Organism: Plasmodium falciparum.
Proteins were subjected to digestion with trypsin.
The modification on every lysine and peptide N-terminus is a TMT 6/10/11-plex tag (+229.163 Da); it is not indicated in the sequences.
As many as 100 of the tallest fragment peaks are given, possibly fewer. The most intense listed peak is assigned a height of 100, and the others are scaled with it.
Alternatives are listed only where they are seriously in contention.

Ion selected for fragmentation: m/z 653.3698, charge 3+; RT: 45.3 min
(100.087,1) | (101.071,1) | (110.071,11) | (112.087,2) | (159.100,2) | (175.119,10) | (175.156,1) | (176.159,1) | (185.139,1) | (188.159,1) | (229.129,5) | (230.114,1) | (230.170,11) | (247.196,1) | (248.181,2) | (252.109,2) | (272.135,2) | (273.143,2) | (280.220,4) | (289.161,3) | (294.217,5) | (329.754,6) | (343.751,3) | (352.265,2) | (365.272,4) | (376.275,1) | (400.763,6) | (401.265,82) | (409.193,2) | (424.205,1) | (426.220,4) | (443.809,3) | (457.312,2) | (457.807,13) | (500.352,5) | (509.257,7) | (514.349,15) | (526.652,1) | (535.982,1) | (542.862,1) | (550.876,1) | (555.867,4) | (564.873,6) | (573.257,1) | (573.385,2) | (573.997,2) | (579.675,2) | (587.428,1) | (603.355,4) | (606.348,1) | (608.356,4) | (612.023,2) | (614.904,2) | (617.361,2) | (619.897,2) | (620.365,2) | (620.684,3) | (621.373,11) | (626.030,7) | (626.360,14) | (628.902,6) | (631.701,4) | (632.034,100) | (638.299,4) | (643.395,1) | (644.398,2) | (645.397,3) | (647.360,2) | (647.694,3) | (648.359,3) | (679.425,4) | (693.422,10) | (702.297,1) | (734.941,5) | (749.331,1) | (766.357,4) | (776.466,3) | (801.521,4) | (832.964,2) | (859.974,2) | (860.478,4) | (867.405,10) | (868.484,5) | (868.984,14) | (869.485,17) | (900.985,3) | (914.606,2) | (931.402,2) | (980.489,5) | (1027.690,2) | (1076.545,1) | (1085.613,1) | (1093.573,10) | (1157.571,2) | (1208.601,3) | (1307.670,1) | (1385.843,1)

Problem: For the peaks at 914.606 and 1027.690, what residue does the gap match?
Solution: For a gap of 113.084, the match is leucine or isoleucine (L/I), with residue mass 113.084.

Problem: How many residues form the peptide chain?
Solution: The peptide has 12 residues.

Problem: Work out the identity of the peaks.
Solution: 101.071 Q immonium, 110.071 H immonium, 112.087 R-NH3 immonium, 175.119 y1, 230.170 intact tag, 272.135 y2-NH3, 289.161 y2, 294.217 b1²⁺, 343.751 b2²⁺, 401.265 b3²⁺, 409.193 y3-NH3, 426.220 y3, 457.807 b4²⁺, 509.257 y4-CH4SO, 514.349 b5²⁺, 555.867 b6-H2O²⁺, 564.873 b6²⁺, 573.257 y4, 587.428 b1, 619.897 b7-H2O²⁺, 628.902 b7²⁺, 632.034 prec-CH4SO³⁺, 638.299 y5-CH4SO, 647.360 prec-H2O³⁺, 647.694 prec-NH3³⁺, 693.422 b8²⁺, 702.297 y5, 766.357 y6-CH4SO, 801.521 b3, 867.405 y7-CH4SO, 914.606 b4, 931.402 y7, 980.489 y8-CH4SO, 1027.690 b5, 1093.573 y9-CH4SO, 1157.571 y9, 1208.601 y10-CH4SO, 1307.670 y11-CH4SO, 1385.843 b8

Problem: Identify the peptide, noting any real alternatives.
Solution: {"KVDILTQEM(ox)HNR": 0.99}

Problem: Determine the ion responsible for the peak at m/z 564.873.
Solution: m/z 564.873 is due to b6²⁺, that is, the first 6 residues (KVDILT), charge 2+.

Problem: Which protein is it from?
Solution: RNA helicase (Q2PZH3), residues 274 to 285 (other genes whose proteins hold it: 1).

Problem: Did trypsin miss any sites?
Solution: Total missed: 1 (after K1).

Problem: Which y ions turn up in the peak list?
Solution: y1, y2, y3, y4, y5, y7 and y9.